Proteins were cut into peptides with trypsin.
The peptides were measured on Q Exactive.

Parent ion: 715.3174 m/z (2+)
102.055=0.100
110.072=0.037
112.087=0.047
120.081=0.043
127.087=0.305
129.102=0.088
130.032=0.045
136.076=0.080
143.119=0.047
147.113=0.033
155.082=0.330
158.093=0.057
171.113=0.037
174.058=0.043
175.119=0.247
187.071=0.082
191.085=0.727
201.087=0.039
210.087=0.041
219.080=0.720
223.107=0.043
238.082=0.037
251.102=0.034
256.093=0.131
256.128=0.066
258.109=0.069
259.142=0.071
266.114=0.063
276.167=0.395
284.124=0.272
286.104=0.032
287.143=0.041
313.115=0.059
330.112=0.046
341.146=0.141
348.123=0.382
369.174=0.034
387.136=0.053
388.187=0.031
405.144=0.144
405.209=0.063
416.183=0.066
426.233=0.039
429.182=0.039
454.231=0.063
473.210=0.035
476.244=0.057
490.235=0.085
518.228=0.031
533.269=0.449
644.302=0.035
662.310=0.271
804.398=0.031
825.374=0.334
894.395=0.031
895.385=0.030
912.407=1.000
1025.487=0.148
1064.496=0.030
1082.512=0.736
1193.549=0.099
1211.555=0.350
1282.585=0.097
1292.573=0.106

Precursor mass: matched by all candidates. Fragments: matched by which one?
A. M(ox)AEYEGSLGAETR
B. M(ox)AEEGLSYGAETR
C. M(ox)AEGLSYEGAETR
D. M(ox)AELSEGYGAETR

(C)
How many b and y ions match? 10 for A, 10 for B, 16 for C and 10 for D.

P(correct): 99%
What each peak is: 102.055 imm(E); 112.087 imm(R-17); 136.076 imm(Y); 143.119 internal GL-28; 155.082 b2-64; 158.093 y1-17; 171.113 internal GL; 175.119 y1; 187.071 internal EG; 191.085 a2; 201.087 internal AE; 219.080 b2; 223.107 internal SY-28; 251.102 internal SY; 258.109 internal AEG; 259.142 y2-17; 276.167 y2; 284.124 b3-64; 330.112 b3-18; 341.146 b4-64; 348.123 b3; 387.136 b4-18; 388.187 y3-17; 405.144 b4; 405.209 y3; 454.231 b5-64; 476.244 y4; 490.235 a5; 518.228 b5; 533.269 y5; 644.302 y6-18; 662.310 y6; 825.374 y7; 894.395 y8-18; 895.385 y8-17; 912.407 y8; 1025.487 y9; 1064.496 y10-18; 1082.512 y10; 1193.549 y11-18; 1211.555 y11; 1282.585 y12